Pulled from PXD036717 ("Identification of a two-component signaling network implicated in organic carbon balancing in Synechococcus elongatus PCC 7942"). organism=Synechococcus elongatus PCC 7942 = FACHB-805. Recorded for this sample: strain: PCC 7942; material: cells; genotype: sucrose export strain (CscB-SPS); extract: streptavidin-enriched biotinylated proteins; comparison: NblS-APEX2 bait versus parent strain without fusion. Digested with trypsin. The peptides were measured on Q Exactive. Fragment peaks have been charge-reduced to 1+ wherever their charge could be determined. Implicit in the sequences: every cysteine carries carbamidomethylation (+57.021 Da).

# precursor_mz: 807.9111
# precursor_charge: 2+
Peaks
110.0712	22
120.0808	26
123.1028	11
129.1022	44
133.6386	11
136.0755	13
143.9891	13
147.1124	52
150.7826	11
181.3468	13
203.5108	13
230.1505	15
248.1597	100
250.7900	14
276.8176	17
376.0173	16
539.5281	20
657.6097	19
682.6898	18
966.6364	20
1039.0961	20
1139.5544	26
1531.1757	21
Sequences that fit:
- RGYLTQGFSEIDTK	possible
Observed mass: 1613.808 Da
Annotated peaks: Imm-F = 120.0808, y(1)-H2O = 129.1022, Imm-Y = 136.0755, y(1) = 147.1124, y(2)-H2O = 230.1505, y(2) = 248.1597, b(10) = 1139.5544